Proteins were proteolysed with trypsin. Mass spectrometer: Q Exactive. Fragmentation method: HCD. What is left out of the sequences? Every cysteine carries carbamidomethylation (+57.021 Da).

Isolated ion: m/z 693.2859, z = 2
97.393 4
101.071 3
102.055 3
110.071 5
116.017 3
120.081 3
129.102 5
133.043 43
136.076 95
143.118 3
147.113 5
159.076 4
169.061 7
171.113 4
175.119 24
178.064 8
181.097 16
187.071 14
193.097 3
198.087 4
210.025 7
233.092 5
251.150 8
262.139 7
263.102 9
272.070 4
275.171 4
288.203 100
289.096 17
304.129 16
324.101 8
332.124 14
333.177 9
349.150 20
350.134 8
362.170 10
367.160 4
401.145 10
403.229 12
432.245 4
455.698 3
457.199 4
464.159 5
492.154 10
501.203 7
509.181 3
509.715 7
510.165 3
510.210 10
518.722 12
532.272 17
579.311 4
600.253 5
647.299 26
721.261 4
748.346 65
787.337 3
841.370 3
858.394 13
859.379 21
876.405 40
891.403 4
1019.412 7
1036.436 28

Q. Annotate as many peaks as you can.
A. 175.119 y1+ +R, 288.203 y2+ +I, 403.229 y3+ +D, 532.272 y4+ +E, 647.299 y5+ +D, 748.346 y6+ +T, 876.405 y7+ +Q, 1036.436 y8+ +C, 518.722 y8++, 600.253 y9++ +Y, 187.071 b2+ +EG, 350.134 b3+ +Y, 510.165 b4+ +C, 858.394 y7-H2O+, 859.379 y7-NH3+, 1019.412 y8-NH3+, 509.715 y8-H2O++, 510.210 y8-NH3++, 169.061 b2-H2O+, 332.124 b3-H2O+, 492.154 b4-H2O+, 721.261 b6-H2O+, 102.055 a1+, 159.076 a2+, 289.096 int(CQ), 324.101 int(YC), 509.181 int(GYCQ), 101.071 Imm-Q, 133.043 Imm-C(cam), 136.076 Imm-Y

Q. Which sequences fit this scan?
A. EGYCQTDEDIR
Certainty: almost certain

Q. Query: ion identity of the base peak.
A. For m/z 288.203, the assignment is y2+: the last 2 residues (IR), charge 1+.

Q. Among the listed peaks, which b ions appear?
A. b2, b3 and b4.